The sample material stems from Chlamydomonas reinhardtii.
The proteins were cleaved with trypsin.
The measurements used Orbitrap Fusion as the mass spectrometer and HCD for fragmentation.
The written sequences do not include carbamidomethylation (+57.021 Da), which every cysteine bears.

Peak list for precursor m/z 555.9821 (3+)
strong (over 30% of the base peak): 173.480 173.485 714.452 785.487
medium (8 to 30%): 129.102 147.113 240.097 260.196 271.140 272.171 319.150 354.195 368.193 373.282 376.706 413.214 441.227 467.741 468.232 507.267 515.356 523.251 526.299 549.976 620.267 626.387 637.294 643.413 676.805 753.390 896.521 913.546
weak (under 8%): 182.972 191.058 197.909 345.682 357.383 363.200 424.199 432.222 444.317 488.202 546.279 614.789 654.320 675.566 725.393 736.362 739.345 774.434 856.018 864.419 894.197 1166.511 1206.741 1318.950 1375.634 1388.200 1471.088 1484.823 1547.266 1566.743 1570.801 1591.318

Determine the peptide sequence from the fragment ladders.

Precursor: m/z 555.9821; charge: 3+; neutral mass: 1664.924 Da.

Reading the y ions from the C-terminus, with water plus a proton (19.018) as the start:
y1 147.113: +128.095 = K
y2 260.196: +113.083 = L/I
y3 373.282: +113.086 = L/I
y4 444.317: +71.035 = A
y5 515.356: +71.039 = A
y6 643.413: +128.057 = Q
y7 714.452: +71.039 = A
y8 785.487: +71.035 = A
y9 913.546: +128.059 = Q
Gap between the last y ion and the whole peptide (MH+): 752.39 = a gap of unknown composition

b ladder (N-terminus first), start = proton (1.007):
b 654.320: +653.313 = a gap of unknown composition
b 753.390: +99.070 = V

Partial sequence: (653.313 Da)VQAAQAALLK. I and L are not distinguished.

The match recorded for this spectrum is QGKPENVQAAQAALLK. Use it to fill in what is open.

The gap of 653.313 is QGKPEN, calculated 653.313.
Peptide mass: 1664.921 Da (calculated).

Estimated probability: 99%
What each peak is: y(8) = 785.49 | y(7) = 714.45 | parent-H2O^3+ = 549.98 | y(6) = 643.41 | b(6)-NH3 = 637.29 | y(9)-NH3 = 896.52 | y(9) = 913.55 | b(8)^2+ = 441.23 | b(9)-NH3^2+ = 468.23 | b(7)-H2O^2+ = 368.19 | y(5) = 515.36 | y(2) = 260.20 | y(1)-H2O = 129.10 | b(6)-NH3^2+ = 319.15 | b(9)-H2O^2+ = 467.74 | b(7) = 753.39 | int(QAA) = 271.14 | int(NVQA) = 413.21 | y(1) = 147.11 | b(5)-NH3 = 523.25 | y(3) = 373.28 | y(6)-NH3 = 626.39 | b(7)-NH3 = 736.36 | b(8)-NH3 = 864.42 | b(6) = 654.32 | b(8)-H2O^2+ = 432.22 | y(4) = 444.32 | a(7) = 725.39